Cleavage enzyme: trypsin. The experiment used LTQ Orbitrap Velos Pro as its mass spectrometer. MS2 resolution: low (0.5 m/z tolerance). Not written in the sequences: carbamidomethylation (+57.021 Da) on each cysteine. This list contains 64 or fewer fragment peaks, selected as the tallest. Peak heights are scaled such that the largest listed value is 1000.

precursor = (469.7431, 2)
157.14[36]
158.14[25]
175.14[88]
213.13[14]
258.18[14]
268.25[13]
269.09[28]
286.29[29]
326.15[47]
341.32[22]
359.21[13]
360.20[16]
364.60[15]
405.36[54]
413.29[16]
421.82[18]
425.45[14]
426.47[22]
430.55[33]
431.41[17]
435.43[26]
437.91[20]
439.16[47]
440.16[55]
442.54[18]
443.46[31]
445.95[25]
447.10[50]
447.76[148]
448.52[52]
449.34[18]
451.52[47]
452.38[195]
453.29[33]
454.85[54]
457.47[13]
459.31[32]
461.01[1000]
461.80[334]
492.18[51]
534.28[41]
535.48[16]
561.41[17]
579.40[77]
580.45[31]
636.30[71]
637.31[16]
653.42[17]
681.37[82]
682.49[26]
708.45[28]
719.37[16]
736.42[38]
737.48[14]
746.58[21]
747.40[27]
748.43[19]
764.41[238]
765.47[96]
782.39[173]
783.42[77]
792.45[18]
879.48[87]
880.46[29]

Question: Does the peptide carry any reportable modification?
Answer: None to report.

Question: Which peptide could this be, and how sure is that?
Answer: RTFSSGQR (99%)

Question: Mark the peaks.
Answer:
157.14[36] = y1-18
158.14[25] = unknown
175.14[88] = y1
213.13[14] = unknown
258.18[14] = unknown
268.25[13] = unknown
269.09[28] = unknown
286.29[29] = unknown
326.15[47] = unknown
341.32[22] = y6(2+)
359.21[13] = unknown
360.20[16] = y3
364.60[15] = unknown
405.36[54] = b3
413.29[16] = unknown
421.82[18] = unknown
425.45[14] = unknown
426.47[22] = unknown
430.55[33] = unknown
431.41[17] = unknown
435.43[26] = unknown
437.91[20] = unknown
439.16[47] = unknown
440.16[55] = unknown
442.54[18] = unknown
443.46[31] = unknown
445.95[25] = unknown
447.10[50] = unknown
447.76[148] = unknown
448.52[52] = unknown
449.34[18] = unknown
451.52[47] = unknown
452.38[195] = unknown
453.29[33] = unknown
454.85[54] = unknown
457.47[13] = unknown
459.31[32] = unknown
461.01[1000] = prec-18(2+)
461.80[334] = unknown
492.18[51] = b4
534.28[41] = y5
535.48[16] = unknown
561.41[17] = unknown
579.40[77] = b5
580.45[31] = b5 isotope
636.30[71] = b6
637.31[16] = b6 isotope
653.42[17] = unknown
681.37[82] = y6
682.49[26] = y6 isotope
708.45[28] = unknown
719.37[16] = unknown
736.42[38] = a7
737.48[14] = unknown
746.58[21] = unknown
747.40[27] = b7-17
748.43[19] = unknown
764.41[238] = b7
765.47[96] = b7 isotope
782.39[173] = y7
783.42[77] = y7 isotope
792.45[18] = unknown
879.48[87] = unknown
880.46[29] = unknown

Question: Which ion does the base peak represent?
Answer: The ion prec-18(2+) accounts for m/z 461.01: the whole peptide after loss of water.

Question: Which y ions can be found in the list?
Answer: y1, y3, y5, y6 and y7.

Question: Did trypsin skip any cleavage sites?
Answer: Missed cleavage count: 1; located after R1.

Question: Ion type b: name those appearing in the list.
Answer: b3, b4, b5, b6 and b7.